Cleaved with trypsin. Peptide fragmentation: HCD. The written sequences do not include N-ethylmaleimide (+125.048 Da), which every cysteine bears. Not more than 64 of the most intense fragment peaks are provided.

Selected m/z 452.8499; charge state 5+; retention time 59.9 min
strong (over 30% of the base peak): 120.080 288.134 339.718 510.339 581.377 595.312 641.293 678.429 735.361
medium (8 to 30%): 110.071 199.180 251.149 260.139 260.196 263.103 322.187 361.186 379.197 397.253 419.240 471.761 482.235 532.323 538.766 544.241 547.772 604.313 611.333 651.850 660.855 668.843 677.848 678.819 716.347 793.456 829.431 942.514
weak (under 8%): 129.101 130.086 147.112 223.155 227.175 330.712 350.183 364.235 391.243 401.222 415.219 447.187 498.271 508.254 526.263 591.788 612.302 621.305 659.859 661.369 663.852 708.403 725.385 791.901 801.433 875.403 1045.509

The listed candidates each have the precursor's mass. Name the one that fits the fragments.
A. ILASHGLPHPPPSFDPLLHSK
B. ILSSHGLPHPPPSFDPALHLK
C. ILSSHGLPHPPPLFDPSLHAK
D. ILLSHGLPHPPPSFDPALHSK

Answer: B
How many b and y ions match? 2 for A, 16 for B, 8 for C and 2 for D.

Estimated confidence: very high
Ions assigned: 110.071 (H immonium) | 120.080 (F immonium) | 129.101 (y1-H2O) | 130.086 (y1-NH3) | 147.112 (y1) | 199.180 (a2) | 223.155 (int LH-CO) | 227.175 (b2) | 251.149 (int LH) | 260.196 (y2) | 263.103 (int FD) | 322.187 (int ALH) | 339.718 (y6++) | 364.235 (int LHL) | 379.197 (int PPPS) | 397.253 (y3) | 419.240 (int PALH) | 447.187 (int PSFD) | 471.761 (b9++) | 510.339 (y4) | 526.263 (int PPPSF) | 532.323 (int PALHL) | 544.241 (int PPSFD) | 581.377 (y5) | 611.333 (y11++) | 641.293 (int PPPSFD) | 651.850 (b13-H2O++) | 659.859 (y12++) | 660.855 (b13++) | 678.429 (y6) | 708.403 (b7) | 725.385 (b14-H2O++) | 791.901 (b15++) | 793.456 (y7) | 942.514 (b9)